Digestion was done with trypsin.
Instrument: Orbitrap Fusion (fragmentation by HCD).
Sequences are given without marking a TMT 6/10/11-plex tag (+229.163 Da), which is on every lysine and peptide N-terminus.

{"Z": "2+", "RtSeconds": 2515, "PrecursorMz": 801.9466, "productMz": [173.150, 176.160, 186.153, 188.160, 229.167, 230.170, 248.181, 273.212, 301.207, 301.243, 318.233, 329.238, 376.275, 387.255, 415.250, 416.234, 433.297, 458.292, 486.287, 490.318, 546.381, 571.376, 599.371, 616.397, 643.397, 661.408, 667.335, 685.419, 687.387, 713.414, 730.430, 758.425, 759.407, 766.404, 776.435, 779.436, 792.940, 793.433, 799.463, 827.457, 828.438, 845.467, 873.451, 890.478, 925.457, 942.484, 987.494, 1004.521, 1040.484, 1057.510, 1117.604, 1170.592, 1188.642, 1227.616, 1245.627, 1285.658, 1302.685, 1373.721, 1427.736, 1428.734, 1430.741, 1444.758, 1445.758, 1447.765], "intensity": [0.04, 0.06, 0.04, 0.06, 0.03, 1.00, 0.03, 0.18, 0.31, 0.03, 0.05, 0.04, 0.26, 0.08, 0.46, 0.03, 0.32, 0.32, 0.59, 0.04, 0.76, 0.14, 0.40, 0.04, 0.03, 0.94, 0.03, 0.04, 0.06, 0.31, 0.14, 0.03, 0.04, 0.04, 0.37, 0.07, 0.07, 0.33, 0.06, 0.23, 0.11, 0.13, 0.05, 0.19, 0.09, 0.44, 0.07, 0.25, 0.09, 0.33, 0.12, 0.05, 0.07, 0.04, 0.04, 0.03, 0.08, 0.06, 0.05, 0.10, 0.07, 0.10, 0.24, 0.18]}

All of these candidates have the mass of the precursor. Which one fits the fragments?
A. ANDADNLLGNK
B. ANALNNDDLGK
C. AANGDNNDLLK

(B)

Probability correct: 0.99
Assigned peaks: 230.17 -> tag ion; 661.41 -> y4; 546.38 -> y3; 486.29 -> b3; 415.25 -> b2; 942.48 -> b7; 599.37 -> b4; 776.44 -> y5; 1057.51 -> b8; 793.43 -> precursor-17^2+; 433.30 -> y2; 458.29 -> a3; 301.21 -> b1; 713.41 -> b5; 376.28 -> y1; 1004.52 -> y7; 827.46 -> b6; 890.48 -> y6; 273.21 -> a1; 571.38 -> a4; 1117.60 -> y8; 925.46 -> b7-17; 1040.48 -> b8-17; 387.26 -> a2; 1302.69 -> y10; 1188.64 -> y9; 987.49 -> y7-17; 792.94 -> precursor-18^2+; 799.46 -> a6; 1170.59 -> b9; 873.45 -> y6-17; 759.41 -> y5-17; 685.42 -> a5; 1227.62 -> b10; 1285.66 -> y10-17; 643.40 -> y4-18; 758.43 -> y5-18